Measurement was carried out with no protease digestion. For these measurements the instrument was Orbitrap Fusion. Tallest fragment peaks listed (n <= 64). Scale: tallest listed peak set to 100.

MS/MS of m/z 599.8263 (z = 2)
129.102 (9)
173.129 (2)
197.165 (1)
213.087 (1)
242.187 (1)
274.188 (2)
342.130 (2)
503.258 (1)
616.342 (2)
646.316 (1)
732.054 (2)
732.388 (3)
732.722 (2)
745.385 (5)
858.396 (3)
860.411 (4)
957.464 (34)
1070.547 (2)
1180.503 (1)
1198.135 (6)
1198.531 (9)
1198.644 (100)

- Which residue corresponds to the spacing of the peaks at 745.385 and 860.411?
  Gap: 115.026 | Match: aspartate (D) | Residue mass: 115.027

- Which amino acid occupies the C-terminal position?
  Valine, symbol V.

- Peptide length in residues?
  Number of residues: 10.

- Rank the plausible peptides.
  {"KIPDEINDRV": "99%"}

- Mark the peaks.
  242.187 is b2, 274.188 is y2, 342.130 is int PDE, 503.258 is y4, 616.342 is y5, 745.385 is y6, 860.411 is y7, 957.464 is y8, 1070.547 is y9, 1198.644 is parent

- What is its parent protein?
  Programmed cell death protein 10 (PDCD10, Q9BUL8), residues 116 to 125.